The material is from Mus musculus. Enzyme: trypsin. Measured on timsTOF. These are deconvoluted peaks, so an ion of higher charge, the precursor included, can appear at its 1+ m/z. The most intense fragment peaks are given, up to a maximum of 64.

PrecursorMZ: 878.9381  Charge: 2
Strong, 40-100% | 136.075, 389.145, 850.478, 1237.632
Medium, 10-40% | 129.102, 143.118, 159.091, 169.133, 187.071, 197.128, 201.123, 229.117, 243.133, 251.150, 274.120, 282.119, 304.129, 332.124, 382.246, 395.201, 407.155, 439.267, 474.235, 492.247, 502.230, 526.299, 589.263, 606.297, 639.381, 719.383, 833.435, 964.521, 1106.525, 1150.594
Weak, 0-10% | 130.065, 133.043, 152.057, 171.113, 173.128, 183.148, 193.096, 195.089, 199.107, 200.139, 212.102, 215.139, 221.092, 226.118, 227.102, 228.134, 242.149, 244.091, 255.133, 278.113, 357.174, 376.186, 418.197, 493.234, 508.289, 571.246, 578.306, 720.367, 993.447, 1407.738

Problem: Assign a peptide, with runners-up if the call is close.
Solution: EGYGLSWNPNLSGHLL
Assignment confidence: 99%

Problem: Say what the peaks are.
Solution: 382.246 = y3 +HLL, 439.267 = y4 +G, 526.299 = y5 +S, 639.381 = y6 +L, 850.478 = y8 +PN, 964.521 = y9 +N, 1150.594 = y10 +W, 1237.632 = y11 +S, 1407.738 = y13 +GL, 187.071 = b2 +EG, 407.155 = b4 +YG, 508.289 = y5-H2O, 332.124 = b3-H2O, 389.145 = b4-H2O, 502.230 = b5-H2O, 589.263 = b6-H2O, 143.118 = int(GL-CO), 171.113 = int(GL), 173.128 = int(LS-CO), 193.096 = int(GY-CO), 195.089 = int(GH), 200.139 = int(NL-CO), 201.123 = int(LS), 212.102 = int(NP), 221.092 = int(GY), 228.134 = int(NL), 251.150 = int(HL), 274.120 = int(SW), 278.113 = int(GYG), 282.119 = int(SGH), 395.201 = int(LSGH), 606.297 = int(PNLSGH), 136.075 = Y immonium, 159.091 = W immonium

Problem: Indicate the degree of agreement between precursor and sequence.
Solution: Calculation gives m/z 878.9363, hence an error of +2.1 ppm.